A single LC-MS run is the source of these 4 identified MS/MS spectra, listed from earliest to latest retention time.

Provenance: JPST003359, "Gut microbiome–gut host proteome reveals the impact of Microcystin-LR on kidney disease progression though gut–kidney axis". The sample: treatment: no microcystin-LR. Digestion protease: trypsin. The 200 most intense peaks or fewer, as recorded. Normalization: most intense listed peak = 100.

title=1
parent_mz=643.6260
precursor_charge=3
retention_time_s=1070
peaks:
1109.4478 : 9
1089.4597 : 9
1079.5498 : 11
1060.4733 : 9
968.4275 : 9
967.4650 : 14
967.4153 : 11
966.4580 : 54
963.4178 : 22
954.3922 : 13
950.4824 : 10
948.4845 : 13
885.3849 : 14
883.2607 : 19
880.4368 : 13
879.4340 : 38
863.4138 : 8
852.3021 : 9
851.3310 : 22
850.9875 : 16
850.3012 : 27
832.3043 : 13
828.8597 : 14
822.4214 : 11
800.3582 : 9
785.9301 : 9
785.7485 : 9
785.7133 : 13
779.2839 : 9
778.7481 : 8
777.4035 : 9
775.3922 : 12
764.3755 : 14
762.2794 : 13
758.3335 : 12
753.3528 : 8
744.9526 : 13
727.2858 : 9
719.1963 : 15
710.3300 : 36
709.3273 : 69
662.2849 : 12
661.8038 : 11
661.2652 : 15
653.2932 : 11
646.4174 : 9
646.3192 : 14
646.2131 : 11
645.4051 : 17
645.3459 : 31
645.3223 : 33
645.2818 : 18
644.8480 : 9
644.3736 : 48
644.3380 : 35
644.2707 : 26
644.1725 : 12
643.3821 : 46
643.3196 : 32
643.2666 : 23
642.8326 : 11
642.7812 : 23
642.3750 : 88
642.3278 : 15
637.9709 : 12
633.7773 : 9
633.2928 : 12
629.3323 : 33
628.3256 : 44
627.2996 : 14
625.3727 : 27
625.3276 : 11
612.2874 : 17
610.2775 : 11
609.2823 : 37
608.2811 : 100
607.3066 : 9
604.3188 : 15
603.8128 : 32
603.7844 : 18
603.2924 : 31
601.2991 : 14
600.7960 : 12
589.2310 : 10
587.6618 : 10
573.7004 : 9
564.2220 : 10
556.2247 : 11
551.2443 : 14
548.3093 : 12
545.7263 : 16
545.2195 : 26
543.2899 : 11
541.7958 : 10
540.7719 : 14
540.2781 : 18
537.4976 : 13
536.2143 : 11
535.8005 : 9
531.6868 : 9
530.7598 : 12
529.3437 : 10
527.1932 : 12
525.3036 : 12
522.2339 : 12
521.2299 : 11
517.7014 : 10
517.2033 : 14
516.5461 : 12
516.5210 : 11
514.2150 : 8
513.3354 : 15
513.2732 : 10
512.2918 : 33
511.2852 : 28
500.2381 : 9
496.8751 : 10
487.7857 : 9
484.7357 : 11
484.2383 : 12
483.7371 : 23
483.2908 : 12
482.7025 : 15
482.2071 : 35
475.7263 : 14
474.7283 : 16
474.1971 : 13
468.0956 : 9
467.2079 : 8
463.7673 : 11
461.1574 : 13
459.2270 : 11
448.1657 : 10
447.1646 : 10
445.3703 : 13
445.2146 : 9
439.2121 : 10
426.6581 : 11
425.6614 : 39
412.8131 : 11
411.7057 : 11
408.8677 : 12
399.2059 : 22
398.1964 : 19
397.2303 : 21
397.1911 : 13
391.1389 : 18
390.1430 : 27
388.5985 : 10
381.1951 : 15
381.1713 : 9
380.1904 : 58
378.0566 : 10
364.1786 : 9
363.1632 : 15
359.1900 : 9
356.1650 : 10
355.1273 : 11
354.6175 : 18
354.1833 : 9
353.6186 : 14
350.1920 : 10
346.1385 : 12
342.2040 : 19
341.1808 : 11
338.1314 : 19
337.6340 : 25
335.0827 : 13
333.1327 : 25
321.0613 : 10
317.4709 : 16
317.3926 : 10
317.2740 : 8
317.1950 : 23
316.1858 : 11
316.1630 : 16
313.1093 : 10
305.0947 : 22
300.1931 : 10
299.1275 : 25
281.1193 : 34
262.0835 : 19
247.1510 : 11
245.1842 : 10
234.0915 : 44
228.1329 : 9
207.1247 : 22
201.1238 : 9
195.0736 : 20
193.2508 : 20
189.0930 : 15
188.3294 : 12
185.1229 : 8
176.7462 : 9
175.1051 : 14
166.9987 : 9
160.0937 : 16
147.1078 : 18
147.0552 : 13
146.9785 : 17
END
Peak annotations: a(2) at 234.0915 | b(2) at 262.0835 | SGLT internal at 359.1900 | b(3) at 390.1430 | y(7)++ at 411.7057 | b(4) at 447.1646 | y(9)-H2O++ at 474.7283 | y(9)++ at 483.7371 | y(9)++ M+1 at 484.2383 | y(9)++ M+2 at 484.7357 | y(10)++ at 540.2781 | y(5) at 608.2811 | y(5) M+1 at 609.2823 | y(6) at 709.3273 | y(6) M+1 at 710.3300 | b(7) at 779.2839 | y(7) at 822.4214 | b(8)-H2O at 832.3043 | y(8) at 879.4340 | y(8) M+1 at 880.4368 | y(9) at 966.4580 | y(9) M+1 at 967.4650 | y(10) at 1079.5498
Putative IDs:
* SC[+71.0371]QGSC[+71.0371]AALSGLTGC[+71.0371]TTR | 0.90
Precursor neutral mass: 1927.856 Da

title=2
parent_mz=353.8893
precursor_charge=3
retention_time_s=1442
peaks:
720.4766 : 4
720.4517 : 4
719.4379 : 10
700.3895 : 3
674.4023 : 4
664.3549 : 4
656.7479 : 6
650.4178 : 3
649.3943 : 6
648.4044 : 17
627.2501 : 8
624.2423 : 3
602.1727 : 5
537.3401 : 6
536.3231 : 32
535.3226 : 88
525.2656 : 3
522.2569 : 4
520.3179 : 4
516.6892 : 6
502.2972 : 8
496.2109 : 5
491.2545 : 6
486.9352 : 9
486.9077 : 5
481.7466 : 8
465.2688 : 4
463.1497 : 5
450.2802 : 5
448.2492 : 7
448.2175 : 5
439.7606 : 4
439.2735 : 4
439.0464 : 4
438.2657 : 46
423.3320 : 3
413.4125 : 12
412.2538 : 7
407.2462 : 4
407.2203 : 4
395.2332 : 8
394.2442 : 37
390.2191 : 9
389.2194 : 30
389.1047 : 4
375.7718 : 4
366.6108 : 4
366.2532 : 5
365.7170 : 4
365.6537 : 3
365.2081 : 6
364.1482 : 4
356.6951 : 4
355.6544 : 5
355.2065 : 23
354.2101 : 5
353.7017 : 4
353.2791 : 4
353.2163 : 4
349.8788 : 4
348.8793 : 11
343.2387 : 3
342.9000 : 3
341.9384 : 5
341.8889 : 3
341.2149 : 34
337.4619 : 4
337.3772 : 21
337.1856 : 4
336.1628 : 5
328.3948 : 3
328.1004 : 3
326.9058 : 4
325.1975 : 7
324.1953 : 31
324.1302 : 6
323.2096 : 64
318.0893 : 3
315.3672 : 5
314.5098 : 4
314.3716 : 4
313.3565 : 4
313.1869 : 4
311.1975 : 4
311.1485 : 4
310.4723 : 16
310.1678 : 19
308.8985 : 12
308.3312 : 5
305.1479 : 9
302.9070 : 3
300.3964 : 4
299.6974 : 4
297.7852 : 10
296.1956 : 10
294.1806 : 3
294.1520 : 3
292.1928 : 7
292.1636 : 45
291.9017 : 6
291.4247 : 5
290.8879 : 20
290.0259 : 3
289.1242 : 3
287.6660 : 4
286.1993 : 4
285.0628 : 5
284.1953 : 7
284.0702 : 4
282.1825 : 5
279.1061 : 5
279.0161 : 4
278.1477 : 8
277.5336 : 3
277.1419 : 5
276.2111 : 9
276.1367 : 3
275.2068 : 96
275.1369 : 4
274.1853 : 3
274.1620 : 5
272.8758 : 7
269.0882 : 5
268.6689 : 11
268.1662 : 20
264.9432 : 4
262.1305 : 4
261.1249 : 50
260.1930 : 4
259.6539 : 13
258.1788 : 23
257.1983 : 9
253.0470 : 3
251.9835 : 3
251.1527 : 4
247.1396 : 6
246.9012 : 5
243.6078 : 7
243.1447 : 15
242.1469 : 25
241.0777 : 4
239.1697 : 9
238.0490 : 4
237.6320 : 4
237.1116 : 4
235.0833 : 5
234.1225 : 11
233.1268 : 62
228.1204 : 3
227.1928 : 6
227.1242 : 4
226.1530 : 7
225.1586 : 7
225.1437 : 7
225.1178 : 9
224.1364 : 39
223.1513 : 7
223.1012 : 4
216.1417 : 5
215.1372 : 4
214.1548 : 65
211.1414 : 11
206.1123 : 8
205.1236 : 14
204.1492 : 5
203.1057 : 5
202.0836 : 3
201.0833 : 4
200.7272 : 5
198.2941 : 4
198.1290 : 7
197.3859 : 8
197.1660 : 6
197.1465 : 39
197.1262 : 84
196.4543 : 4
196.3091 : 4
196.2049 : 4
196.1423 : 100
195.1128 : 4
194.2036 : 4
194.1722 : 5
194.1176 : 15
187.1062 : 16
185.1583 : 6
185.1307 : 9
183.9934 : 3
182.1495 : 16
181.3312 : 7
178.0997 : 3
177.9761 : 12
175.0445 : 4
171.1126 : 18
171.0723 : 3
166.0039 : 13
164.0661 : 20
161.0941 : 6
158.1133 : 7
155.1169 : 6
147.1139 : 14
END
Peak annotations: y(1) at 147.1139 | a(2) at 214.1548 | b(2)-H2O at 224.1364 | b(2)-NH3 at 225.1178 | b(2) at 242.1469 | y(2)-H2O at 257.1983 | y(2)-NH3 at 258.1788 | y(4)-NH3++ at 259.6539 | y(4)++ at 268.1662 | y(4)++ M+1 at 268.6689 | y(2) at 275.2068 | y(2) M+1 at 276.2111 | ALP internal at 282.1825 | LVA internal at 284.1953 | b(3)-H2O at 323.2096 | b(3)-NH3 at 324.1953 | b(3)-NH3 M+1 at 325.1975 | b(3) at 341.2149 | PYK internal at 389.2194 | PYK internal M+1 at 390.2191 | b(4)-H2O at 394.2442 | b(4)-NH3 at 395.2332 | b(4) at 412.2538 | y(3) at 438.2657 | y(3) M+1 at 439.2735 | LPYK internal at 502.2972 | y(4) at 535.3226 | y(4) M+1 at 536.3231 | y(5) at 648.4044 | y(6) at 719.4379
Putative IDs:
* QLVALPYKK | 0.99
PTMs: none | Calculated mass: 1058.6488 Da | Cleavages seen: 7 of 8 | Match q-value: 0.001 | Precursor neutral mass: 1058.646 Da

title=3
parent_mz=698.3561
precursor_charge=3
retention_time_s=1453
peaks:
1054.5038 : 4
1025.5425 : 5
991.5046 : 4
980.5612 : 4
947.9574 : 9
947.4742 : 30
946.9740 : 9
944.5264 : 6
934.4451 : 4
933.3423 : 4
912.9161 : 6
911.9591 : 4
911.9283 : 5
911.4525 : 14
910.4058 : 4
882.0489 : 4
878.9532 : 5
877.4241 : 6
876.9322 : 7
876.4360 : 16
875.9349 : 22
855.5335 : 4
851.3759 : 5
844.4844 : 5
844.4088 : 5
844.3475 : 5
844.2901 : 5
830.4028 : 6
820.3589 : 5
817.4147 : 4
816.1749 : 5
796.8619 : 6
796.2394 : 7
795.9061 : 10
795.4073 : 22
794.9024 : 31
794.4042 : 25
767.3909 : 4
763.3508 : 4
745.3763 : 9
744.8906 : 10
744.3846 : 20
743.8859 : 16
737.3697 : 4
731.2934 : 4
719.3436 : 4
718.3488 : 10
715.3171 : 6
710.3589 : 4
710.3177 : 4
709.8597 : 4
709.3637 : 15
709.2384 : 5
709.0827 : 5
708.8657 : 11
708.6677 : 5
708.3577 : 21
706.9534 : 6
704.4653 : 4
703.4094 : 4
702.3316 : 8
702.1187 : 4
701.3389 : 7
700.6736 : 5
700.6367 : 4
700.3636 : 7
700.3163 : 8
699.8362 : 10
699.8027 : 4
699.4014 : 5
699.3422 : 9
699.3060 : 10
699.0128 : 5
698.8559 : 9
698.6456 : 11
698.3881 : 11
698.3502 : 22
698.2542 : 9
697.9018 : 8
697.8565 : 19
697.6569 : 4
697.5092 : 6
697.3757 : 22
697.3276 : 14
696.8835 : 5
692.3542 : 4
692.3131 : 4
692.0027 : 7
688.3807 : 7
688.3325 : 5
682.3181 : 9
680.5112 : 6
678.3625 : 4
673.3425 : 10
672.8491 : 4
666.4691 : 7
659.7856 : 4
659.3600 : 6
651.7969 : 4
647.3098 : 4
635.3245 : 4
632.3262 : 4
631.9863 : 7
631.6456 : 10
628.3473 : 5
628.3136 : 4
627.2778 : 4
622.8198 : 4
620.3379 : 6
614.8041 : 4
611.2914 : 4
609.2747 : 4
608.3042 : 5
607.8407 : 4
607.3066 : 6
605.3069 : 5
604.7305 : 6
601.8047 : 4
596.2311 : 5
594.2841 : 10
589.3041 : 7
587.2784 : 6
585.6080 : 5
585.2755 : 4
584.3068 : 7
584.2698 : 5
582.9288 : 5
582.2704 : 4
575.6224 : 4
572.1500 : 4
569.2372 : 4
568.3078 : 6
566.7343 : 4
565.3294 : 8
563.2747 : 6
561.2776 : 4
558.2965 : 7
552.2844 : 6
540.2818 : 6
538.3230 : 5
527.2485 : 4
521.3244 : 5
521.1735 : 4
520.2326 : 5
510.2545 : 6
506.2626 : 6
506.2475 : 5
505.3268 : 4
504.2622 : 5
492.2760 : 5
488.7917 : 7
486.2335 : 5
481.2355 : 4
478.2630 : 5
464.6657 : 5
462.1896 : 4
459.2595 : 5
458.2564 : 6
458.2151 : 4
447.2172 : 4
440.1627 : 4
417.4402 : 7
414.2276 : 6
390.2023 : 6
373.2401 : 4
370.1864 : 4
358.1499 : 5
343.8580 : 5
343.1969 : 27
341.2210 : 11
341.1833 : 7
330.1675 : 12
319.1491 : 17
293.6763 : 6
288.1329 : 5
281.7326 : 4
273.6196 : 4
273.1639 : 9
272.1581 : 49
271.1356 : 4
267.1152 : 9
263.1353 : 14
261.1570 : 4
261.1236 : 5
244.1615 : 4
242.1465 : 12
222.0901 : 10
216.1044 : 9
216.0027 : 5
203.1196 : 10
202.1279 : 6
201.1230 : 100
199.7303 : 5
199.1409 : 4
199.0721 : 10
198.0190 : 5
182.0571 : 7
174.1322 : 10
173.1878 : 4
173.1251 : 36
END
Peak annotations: a(2) at 173.1251 | b(2) at 201.1230 | b(2) M+1 at 202.1279 | a(3) at 244.1615 | b(3) at 272.1581 | b(3) M+1 at 273.1639 | y(4)++ at 293.6763 | b(4) at 343.1969 | y(3) at 458.2564 | a(5) at 478.2630 | b(5) at 506.2626 | b(6)-H2O at 589.3041 | b(6) at 607.3066 | y(12)++ at 672.8491 | precursor-H2O+++ at 692.3542 | y(13)++ at 708.3577 | y(13)++ M+1 at 708.8657 | y(13)++ M+2 at 709.3637 | y(13)++ M+3 at 709.8597 | y(14)++ at 743.8859 | y(14)++ M+1 at 744.3846 | y(14)++ M+2 at 744.8906 | y(15)++ at 794.4042 | y(15)++ M+1 at 794.9024 | y(15)++ M+2 at 795.4073 | y(15)++ M+3 at 795.9061 | y(16)++ at 875.9349 | y(16)++ M+1 at 876.4360 | y(16)++ M+2 at 876.9322 | y(17)++ at 911.4525 | y(17)++ M+1 at 911.9591 | y(18)++ at 946.9740 | y(10)-NH3 at 1025.5425
Putative IDs:
* SLAAYTAAC[+71.0371]QASGAAVKPWR | 0.90
Precursor neutral mass: 2092.046 Da

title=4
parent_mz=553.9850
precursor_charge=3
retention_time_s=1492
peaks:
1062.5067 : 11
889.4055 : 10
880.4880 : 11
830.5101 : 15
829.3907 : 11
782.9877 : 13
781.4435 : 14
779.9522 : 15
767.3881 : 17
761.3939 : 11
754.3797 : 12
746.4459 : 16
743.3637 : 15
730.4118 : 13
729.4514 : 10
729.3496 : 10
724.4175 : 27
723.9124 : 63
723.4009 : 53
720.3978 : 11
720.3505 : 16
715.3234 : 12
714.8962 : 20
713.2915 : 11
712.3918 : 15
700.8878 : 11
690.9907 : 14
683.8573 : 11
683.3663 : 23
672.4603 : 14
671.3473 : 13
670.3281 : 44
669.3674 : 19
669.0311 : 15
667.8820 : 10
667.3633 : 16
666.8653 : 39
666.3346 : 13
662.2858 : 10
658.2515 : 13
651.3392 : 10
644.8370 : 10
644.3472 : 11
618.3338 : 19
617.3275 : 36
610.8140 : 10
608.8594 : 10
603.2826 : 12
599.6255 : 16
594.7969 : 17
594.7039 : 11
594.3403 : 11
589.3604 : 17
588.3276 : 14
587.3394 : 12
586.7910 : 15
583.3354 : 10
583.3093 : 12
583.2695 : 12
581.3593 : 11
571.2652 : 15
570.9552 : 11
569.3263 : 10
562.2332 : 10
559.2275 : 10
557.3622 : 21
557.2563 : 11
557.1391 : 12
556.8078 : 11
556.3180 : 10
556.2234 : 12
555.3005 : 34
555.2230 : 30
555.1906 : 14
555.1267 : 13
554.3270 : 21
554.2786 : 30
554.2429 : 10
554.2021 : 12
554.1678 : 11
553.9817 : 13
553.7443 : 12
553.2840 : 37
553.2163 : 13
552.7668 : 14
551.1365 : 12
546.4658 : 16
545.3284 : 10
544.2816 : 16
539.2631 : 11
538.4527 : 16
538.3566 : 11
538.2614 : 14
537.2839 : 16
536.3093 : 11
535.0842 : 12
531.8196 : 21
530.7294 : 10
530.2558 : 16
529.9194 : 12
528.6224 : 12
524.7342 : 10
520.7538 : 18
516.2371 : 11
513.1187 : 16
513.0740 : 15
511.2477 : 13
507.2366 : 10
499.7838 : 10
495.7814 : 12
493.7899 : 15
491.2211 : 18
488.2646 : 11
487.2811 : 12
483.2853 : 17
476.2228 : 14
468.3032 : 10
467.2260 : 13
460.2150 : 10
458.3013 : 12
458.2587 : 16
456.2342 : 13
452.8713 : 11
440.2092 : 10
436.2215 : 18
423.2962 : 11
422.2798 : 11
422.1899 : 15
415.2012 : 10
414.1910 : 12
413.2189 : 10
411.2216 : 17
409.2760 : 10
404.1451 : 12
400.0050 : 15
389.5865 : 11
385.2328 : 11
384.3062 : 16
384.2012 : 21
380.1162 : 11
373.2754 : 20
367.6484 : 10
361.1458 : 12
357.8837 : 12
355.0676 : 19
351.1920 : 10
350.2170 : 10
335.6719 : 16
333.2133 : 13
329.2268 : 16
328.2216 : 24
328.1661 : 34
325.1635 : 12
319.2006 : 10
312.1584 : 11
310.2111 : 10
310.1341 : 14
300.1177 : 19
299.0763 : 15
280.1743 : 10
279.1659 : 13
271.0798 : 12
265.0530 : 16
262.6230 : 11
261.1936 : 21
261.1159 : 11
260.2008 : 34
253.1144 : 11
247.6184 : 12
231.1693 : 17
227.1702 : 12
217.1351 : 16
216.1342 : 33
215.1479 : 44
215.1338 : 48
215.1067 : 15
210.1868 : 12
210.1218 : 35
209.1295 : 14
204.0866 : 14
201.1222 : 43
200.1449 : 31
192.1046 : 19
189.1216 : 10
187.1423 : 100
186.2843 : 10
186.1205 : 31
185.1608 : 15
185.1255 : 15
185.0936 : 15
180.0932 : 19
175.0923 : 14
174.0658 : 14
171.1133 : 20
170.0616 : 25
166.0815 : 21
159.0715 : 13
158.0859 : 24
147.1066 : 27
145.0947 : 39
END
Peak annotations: y(3)++ at 187.1423 | b(2) at 215.1338 | y(2) at 260.2008 | b(3)-H2O at 310.2111 | b(3) at 328.2216 | y(3) at 373.2754 | b(4)-H2O at 409.2760 | precursor+++ at 553.9817 | b(10)++ at 594.7969 | y(10)++ at 617.3275 | y(11)++ at 666.8653 | y(11)++ M+1 at 667.3633 | b(12)++ at 700.8878 | y(12)-NH3++ at 714.8962 | y(12)++ at 723.4009 | y(6) at 729.4514 | y(13)++ at 779.9522 | y(7) at 830.5101
Putative IDs:
* TLIVHHETQEVLIK | 0.95
PTMs: none | Calculated mass: 1658.9356 Da | Cleavages seen: 9 of 13 | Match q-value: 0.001 | Precursor neutral mass: 1658.933 Da